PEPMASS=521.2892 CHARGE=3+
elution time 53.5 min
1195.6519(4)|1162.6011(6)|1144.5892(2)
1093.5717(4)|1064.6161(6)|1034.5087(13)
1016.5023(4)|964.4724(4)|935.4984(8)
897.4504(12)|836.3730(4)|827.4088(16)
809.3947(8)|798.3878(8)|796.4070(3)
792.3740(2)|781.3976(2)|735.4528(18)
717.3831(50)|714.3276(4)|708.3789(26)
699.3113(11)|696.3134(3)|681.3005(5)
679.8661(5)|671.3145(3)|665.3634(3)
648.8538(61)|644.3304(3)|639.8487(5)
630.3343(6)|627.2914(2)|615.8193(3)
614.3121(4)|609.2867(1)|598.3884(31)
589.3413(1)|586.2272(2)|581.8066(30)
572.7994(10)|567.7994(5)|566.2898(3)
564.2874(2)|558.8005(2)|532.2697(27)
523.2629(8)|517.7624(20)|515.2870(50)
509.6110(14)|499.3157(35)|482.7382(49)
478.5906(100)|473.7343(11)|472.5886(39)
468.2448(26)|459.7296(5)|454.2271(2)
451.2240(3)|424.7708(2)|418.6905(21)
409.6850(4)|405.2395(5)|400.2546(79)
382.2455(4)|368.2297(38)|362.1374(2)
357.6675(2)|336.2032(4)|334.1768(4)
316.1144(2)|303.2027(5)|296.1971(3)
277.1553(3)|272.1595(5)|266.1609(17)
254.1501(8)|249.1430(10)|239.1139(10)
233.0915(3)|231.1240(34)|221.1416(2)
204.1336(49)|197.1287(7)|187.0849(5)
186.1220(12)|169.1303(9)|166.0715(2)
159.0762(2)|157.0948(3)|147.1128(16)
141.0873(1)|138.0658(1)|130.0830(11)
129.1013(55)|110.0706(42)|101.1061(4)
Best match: KHTMESLHVVPVGK 75%; or something unlisted 25%
Fragment assignments: {"147.1128": "y1 +K", "204.1336": "y2 +G", "303.2027": "y3 +V", "400.2546": "y4 +P", "598.3884": "y6 +VV", "735.4528": "y7 +H", "368.2297": "y7^2+", "424.7708": "y8^2+ +L", "1064.6161": "y10 +ES", "1195.6519": "y11 +M", "648.8538": "y12^2+ +T", "717.3831": "y13^2+ +H", "478.5906": "y13^3+", "266.1609": "b2 +KH", "627.2914": "b5 +TME", "714.3276": "b6 +S", "357.6675": "b6^2+", "827.4088": "b7 +L", "964.4724": "b8 +H", "482.7382": "b8^2+", "532.2697": "b9^2+ +V", "1162.6011": "b10 +V", "581.8066": "b10^2+", "630.3343": "b11^2+ +P", "679.8661": "b12^2+ +V", "708.3789": "b13^2+ +G", "129.1013": "y1-H2O", "186.1220": "y2-H2O", "382.2455": "y4-H2O", "639.8487": "y12-H2O^2+", "609.2867": "b5-H2O", "696.3134": "b6-H2O", "809.3947": "b7-H2O", "473.7343": "b8-H2O^2+", "523.2629": "b9-H2O^2+", "1144.5892": "b10-H2O", "572.7994": "b10-H2O^2+", "101.1061": "a1", "515.2870": "prec-H2O^3+", "197.1287": "int. VP", "239.1139": "int. HT", "254.1501": "int. PVG", "296.1971": "int. VVP", "336.2032": "int. HVV", "362.1374": "int. TME", "110.0706": "imm. H"}

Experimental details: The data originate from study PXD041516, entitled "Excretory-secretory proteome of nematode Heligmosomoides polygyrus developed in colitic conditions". Organism of origin: Heligmosomoides polygyrus bakeri. Sample conditions: material: excretory-secretory products; time: L4 stage (6 days post infection). Digest: trypsin. The peptides were measured on LTQ Orbitrap Elite.